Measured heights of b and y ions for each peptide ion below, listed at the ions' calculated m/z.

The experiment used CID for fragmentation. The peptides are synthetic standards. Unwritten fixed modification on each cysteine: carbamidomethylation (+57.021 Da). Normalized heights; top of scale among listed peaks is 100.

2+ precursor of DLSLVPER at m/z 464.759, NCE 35
175.119(1) <y1>
229.118(29) <b2>
250.645(1) <y4++>
304.162(1) <y2>
307.187(1) <y5++>
316.150(17) <b3>
350.703(7) <y6++>
401.214(100) <y3>
407.245(1) <y7++>
429.234(22) <b4>
500.283(64) <y4>
528.303(67) <b5>
613.367(25) <y5>
625.356(1) <b6>
700.399(79) <y6>
754.398(1) <b7>
813.483(1) <y7>

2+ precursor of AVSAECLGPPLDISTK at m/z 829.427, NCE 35
248.160(1) <y2>
258.145(1) <b3>
329.182(1) <b4>
335.193(10) <y3>
435.750(1) <y8++>
448.277(6) <y4>
458.225(2) <b5>
464.261(1) <y9++>
563.304(6) <y5>
618.255(6) <b6>
665.340(1) <y12++>
676.388(1) <y6>
700.858(4) <y13++>
731.339(21) <b7>
744.374(13) <y14++>
773.440(3) <y7>
788.361(44) <b8>
793.908(1) <y15++>
870.493(100) <y8>
885.413(1) <b9>
927.515(80) <y9>
982.466(1) <b10>
1040.599(13) <y10>
1095.550(5) <b11>
1200.629(13) <y11>
1210.577(6) <b12>
1323.661(16) <b13>
1329.672(4) <y12>
1400.709(1) <y13>
1410.693(3) <b14>
1487.741(1) <y14>
1511.741(2) <b15>

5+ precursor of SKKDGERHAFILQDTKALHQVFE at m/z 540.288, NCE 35
216.134(3) <b2>
230.132(2) <b4++>
295.129(44) <y2>
313.498(1) <b8+++>
337.177(3) <b9+++>
344.229(1) <b3>
358.198(2) <y9+++>
386.200(27) <b10+++>
386.703(27) <y6++>
394.197(3) <y3>
396.540(1) <y10+++>
401.214(1) <b7++>
422.222(1) <y7++>
423.895(24) <b11+++>
459.256(9) <b4>
469.744(8) <b8++>
476.921(5) <y12+++>
486.269(2) <y8++>
504.276(31) <b13+++>
505.262(83) <b9++>
514.616(7) <y13+++>
522.256(8) <y4>
536.793(1) <y9++>
563.638(1) <y14+++>
578.797(63) <b10++>
587.317(2) <y15+++>
618.999(3) <b16+++>
633.004(5) <y16+++>
635.339(100) <b11++>
642.678(5) <b17+++>
645.320(2) <b6>
658.336(27) <y11++>
659.315(13) <y5>
680.373(7) <b18+++>
685.037(1) <y17+++>
691.881(60) <b12++>
714.878(46) <y12++>
728.052(1) <y18+++>
747.059(3) <y19+++>
755.910(9) <b13++>
771.420(23) <y13++>
772.399(12) <y6>
785.401(1) <y20+++>
801.421(1) <b7>
801.768(13) <b21+++>
813.423(31) <b14++>
828.099(1) <y21+++>
843.436(8) <y7>
850.791(1) <b22+++>
863.947(5) <b15++>
880.473(1) <y15++>
938.480(1) <b8>
971.531(1) <y8>
1009.517(1) <b9>
1027.052(1) <y17++>
1072.579(1) <y9>
1152.614(1) <b20++>
1187.605(1) <y10>
1269.670(1) <b11>
1382.754(1) <b12>

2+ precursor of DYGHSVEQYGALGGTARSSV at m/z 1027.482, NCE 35
292.150(1) <y3>
448.251(3) <y4>
473.178(18) <b4>
488.265(1) <y11++>
519.289(5) <y5>
560.210(15) <b5>
569.796(1) <y12++>
604.254(1) <b11++>
620.336(8) <y6>
659.278(23) <b6>
677.358(19) <y7>
689.307(2) <b13++>
698.347(2) <y14++>
717.818(2) <b14++>
734.379(76) <y8>
768.342(1) <b15++>
788.321(21) <b7>
791.397(2) <y16++>
847.463(41) <y9>
859.926(45) <y17++>
881.911(34) <b17++>
888.437(46) <y18++>
916.380(33) <b8>
918.500(24) <y10>
925.427(16) <b18++>
968.943(25) <b19++>
969.969(100) <y19++>
975.522(78) <y11>
1079.443(29) <b9>
1136.464(12) <b10>
1138.585(46) <y12>
1207.501(27) <b11>
1266.644(42) <y13>
1320.585(35) <b12>
1377.607(12) <b13>
1395.686(64) <y14>
1434.628(4) <b14>
1494.755(24) <y15>
1535.676(4) <b15>
1581.787(46) <y16>
1606.713(5) <b16>
1718.846(1) <y17>
1775.867(1) <y18>

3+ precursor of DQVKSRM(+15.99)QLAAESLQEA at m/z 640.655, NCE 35
219.098(3) <y2>
236.132(1) <b4++>
244.093(1) <b2>
343.161(1) <b3>
347.156(2) <y3>
431.216(1) <b7++>
460.240(1) <y4>
471.256(1) <b4>
495.245(1) <b8++>
547.272(12) <y5>
558.288(5) <b5>
587.306(12) <b10++>
676.315(2) <y6>
681.838(1) <y12++>
687.346(9) <b12++>
714.389(1) <b6>
725.354(4) <y13++>
730.862(6) <b13++>
747.352(3) <y7>
787.404(32) <b14++>
789.401(2) <y14++>
818.389(3) <y8>
838.935(3) <y15++>
851.433(100) <b15++>
861.425(1) <b7>
915.954(7) <b16++>
931.473(1) <y9>
989.483(1) <b8>
1059.532(1) <y10>
1102.567(1) <b9>
1244.642(1) <b11>
1460.716(1) <b13>

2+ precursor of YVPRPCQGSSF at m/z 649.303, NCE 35
253.118(3) <y2>
263.139(7) <b2>
307.176(1) <b5++>
340.150(1) <y3>
360.192(1) <b3>
387.192(1) <b6++>
397.172(1) <y4>
451.221(1) <b7++>
469.711(1) <y8++>
516.293(7) <b4>
518.237(100) <y9++>
523.248(2) <b9++>
525.230(1) <y5>
566.764(10) <b10++>
567.772(2) <y10++>
613.346(1) <b5>
685.261(1) <y6>
773.376(2) <b6>
782.314(10) <y7>
901.435(2) <b7>
938.415(1) <y8>
958.456(1) <b8>
1035.468(31) <y9>
1045.488(5) <b9>
1132.520(1) <b10>
1134.536(1) <y10>

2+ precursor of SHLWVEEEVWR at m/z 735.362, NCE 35
225.098(23) <b2>
312.169(1) <b5++>
338.182(56) <b3>
359.680(1) <y5++>
361.198(8) <y2>
424.201(1) <y6++>
441.211(1) <b7++>
460.267(9) <y3>
505.733(1) <b8++>
524.262(20) <b4>
555.267(1) <b9++>
589.309(12) <y4>
623.317(26) <y9++>
623.330(26) <b5>
648.306(1) <b10++>
691.846(7) <y10++>
718.352(28) <y5>
752.373(7) <b6>
847.394(56) <y6>
881.415(6) <b7>
946.463(68) <y7>
1010.458(7) <b8>
1109.526(9) <b9>
1132.542(100) <y8>
1245.626(70) <y9>
1295.605(4) <b10>
1382.685(1) <y10>